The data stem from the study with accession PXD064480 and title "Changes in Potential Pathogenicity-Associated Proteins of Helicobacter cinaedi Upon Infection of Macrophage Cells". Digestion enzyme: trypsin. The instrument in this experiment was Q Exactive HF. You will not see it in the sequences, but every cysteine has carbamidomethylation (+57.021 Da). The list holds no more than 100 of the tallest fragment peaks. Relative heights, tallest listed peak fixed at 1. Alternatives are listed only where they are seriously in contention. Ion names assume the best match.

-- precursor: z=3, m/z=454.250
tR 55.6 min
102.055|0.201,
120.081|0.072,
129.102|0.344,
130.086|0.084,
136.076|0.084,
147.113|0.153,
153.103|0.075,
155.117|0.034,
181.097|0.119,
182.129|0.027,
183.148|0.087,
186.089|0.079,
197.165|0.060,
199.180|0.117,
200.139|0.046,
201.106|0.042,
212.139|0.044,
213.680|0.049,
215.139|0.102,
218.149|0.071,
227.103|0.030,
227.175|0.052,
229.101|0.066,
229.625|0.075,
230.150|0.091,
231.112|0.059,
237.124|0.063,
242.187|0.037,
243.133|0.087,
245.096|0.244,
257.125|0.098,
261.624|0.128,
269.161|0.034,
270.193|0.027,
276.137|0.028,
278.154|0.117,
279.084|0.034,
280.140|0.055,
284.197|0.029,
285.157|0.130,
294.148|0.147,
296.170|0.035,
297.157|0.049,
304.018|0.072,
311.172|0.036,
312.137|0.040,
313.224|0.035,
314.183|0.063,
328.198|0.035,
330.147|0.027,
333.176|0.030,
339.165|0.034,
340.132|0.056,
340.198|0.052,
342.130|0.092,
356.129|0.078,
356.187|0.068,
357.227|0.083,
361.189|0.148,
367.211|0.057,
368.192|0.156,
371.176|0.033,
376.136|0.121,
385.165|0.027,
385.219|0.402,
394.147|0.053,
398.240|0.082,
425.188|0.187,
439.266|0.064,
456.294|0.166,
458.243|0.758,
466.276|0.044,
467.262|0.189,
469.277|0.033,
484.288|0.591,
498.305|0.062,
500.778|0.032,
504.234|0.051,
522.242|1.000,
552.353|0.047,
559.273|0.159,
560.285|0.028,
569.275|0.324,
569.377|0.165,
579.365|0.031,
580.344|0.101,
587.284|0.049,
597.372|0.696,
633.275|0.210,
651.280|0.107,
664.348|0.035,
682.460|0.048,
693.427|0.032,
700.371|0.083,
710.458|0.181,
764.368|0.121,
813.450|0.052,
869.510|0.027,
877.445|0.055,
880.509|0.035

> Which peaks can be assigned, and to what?
* 102.055 = Imm-E
* 129.102 = y1-H2O+
* 130.086 = y1-NH3+
* 147.113 = y1+
* 182.129 = b2-H2O+
* 186.089 = int AN
* 199.180 = int LL-CO
* 200.139 = b2+
* 201.106 = int PM-CO
* 215.139 = int LE-CO
* 227.103 = int EP
* 227.175 = int LL
* 229.101 = int PM
* 229.625 = y4-CH4SO++
* 230.150 = y2-CH4SO+
* 243.133 = int LE
* 257.125 = int ANA
* 261.624 = y4++
* 276.137 = y2-H2O+
* 279.084 = int MM[+15.9949]
* 284.197 = int AVL
* 285.157 = int NAV
* 294.148 = y2+
* 296.170 = b3-H2O+
* 297.157 = b3-NH3+
* 314.183 = b3+
* 357.227 = a4+
* 361.189 = y3-CH4SO+
* 367.211 = b4-H2O+
* 368.192 = b4-NH3+
* 376.136 = int PMM[+15.9949]
* 385.219 = b4+
* 398.240 = int NAVL
* 425.188 = y3+
* 456.294 = a5+
* 458.243 = y4-CH4SO+
* 466.276 = b5-H2O+
* 467.262 = b5-NH3+
* 484.288 = b5+
* 504.234 = y4-H2O+
* 522.242 = y4+
* 569.377 = a6+
* 579.365 = b6-H2O+
* 580.344 = b6-NH3+
* 587.284 = y5-CH4SO+
* 597.372 = b6+
* 633.275 = y5-H2O+
* 651.280 = y5+
* 682.460 = a7+
* 693.427 = b7-NH3+
* 700.371 = y6-CH4SO+
* 710.458 = b7+
* 764.368 = y6+
* 813.450 = y7-CH4SO+
* 877.445 = y7+

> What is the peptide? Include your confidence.
KANAVLLEPMM[+15.9949]K (fairly confident); alternatively KANAVLLEPM[+15.9949]MK (doubtful)
The peaks do not settle the modification site.

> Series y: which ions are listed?
y1, y2, y3, y4, y5, y6 and y7.